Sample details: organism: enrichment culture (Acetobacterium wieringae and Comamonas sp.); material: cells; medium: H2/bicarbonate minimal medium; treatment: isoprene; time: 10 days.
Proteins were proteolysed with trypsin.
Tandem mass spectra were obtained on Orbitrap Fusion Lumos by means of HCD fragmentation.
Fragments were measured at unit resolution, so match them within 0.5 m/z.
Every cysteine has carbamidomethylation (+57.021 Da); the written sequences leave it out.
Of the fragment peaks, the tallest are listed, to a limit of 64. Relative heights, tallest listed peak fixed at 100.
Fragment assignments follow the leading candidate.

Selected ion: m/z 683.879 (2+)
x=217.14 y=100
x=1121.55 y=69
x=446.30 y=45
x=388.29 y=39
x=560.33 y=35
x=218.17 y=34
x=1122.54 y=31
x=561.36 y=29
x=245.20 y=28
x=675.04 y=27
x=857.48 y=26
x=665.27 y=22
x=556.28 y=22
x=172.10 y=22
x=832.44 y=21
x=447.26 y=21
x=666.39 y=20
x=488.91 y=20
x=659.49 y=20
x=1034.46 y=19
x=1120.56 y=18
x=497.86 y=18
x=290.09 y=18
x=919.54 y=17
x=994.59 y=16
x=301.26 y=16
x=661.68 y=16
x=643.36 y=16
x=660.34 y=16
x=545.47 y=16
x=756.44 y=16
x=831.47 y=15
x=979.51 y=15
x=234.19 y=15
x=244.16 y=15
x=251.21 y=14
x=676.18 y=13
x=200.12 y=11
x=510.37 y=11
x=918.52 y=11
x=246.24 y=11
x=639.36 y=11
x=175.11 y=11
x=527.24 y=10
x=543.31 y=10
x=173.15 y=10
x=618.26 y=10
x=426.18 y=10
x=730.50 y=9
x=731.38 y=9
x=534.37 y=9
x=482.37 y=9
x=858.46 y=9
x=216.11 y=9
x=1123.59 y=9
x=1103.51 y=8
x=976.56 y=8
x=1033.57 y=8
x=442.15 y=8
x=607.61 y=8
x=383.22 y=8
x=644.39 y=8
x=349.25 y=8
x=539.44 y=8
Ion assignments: 217.14 = y(2)-NH3+, 388.29 = y(4)+, 675.04 = precursor-H2O++, 857.48 = y(9)+, 556.28 = y(6)+, 497.86 = y(10)++, 994.59 = y(10)+, 643.36 = y(7)+, 756.44 = y(8)+, 979.51 = b(9)+, 234.19 = y(2)+, 510.37 = b(4)+, 482.37 = a(4)+, 858.46 = y(9)+ 13C, 216.11 = y(2)-H2O+, 976.56 = y(10)-H2O+, 644.39 = y(7)+ 13C, 539.44 = y(6)-NH3+
Sequence: MKLHTLSPAPGSK, probability 0.95
Chemical formula: C60H103N17O17S
Calculated mass: 1365.7439 Da
Cleavages seen: 7 of 12
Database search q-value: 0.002
Residues the ladder does not order: M1-L3, P8-A9, P10-G11, S12-K13